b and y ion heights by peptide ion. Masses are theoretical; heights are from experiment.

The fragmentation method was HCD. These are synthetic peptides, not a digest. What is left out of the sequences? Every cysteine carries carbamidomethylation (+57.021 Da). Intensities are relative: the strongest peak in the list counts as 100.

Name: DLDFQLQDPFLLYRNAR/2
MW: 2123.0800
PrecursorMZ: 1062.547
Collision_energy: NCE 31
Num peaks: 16
175.119 4 y1
229.118 2 b2
246.156 1 y2
344.145 7 b3
360.199 1 y3
491.214 3 b4
575.330 100 y9++
619.272 6 b5
632.844 1 y10++
732.356 5 b6
860.415 1 b7
890.978 21 y14++
948.492 2 y15++
975.442 4 b8
1005.034 10 y16++
1149.653 21 y9

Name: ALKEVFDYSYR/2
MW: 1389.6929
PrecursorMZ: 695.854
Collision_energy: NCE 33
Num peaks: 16
175.119 9 y1
185.128 6 b2
313.223 6 b3
338.182 3 y2
425.214 7 y3
442.266 30 b4
541.334 10 b5
588.278 52 y4
603.793 42 y9++
660.335 4 y10++
703.305 24 y5
803.430 2 b7
850.373 73 y6
949.441 80 y7
1078.484 100 y8
1206.579 23 y9

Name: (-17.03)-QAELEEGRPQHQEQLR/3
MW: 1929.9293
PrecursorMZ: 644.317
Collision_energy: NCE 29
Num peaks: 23
175.119 5 y1
183.076 8 b2
312.119 22 b3
405.714 5 y6++
416.262 3 y3
425.203 13 b4
518.270 7 y8++
545.304 6 y4
554.246 4 b5
596.321 3 y9++
624.831 52 y10++
629.794 3 b11++
673.363 10 y5
689.353 83 y11++
693.823 2 b12++
753.874 100 y12++
758.345 1 b13++
810.422 27 y6
822.374 1 b14++
874.937 3 y14++
896.411 4 b8
1035.533 3 y8
1121.522 2 b10

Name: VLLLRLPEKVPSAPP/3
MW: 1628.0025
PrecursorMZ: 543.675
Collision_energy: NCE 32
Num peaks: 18
116.071 24 y1
213.123 100 y2
213.160 23 b2
284.160 4 y3
326.244 5 b3
439.328 1 b4
468.245 6 y5
581.390 3 b10++
595.429 6 b5
595.848 1 y11++
629.916 1 b11++
652.390 7 y12++
708.513 8 b6
708.932 37 y13++
765.474 9 y14++
934.608 7 b8
1062.703 4 b9
1161.772 3 b10

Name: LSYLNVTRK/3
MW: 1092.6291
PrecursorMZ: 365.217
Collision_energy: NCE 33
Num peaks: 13
147.113 2 y1
201.123 6 b2
303.214 5 y2
309.190 4 y5++
364.187 4 b3
365.732 10 y6++
404.262 28 y3
447.264 3 y7++
490.780 2 y8++
503.330 30 y4
617.373 100 y5
730.457 66 y6
893.520 1 y7

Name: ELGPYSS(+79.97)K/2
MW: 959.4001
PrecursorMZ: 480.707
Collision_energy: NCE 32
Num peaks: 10
147.113 77 y1
243.134 39 b2
300.155 8 b3
314.111 18 y2
331.133 7 y5++
359.644 8 y6++
401.143 22 y3
564.207 35 y4
661.259 28 y5
718.281 100 y6

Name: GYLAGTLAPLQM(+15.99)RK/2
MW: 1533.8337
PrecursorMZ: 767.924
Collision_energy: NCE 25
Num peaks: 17
147.113 17 y1
221.092 18 b2
334.176 33 b3
405.213 13 b4
563.282 12 b6
565.821 25 y10++
578.308 21 y4
601.340 37 y11++
657.882 27 y12++
676.366 15 b7
747.404 12 b8
788.445 100 y6
859.482 62 y7
972.566 19 y8
1073.614 10 y9
1130.635 47 y10
1201.672 18 y11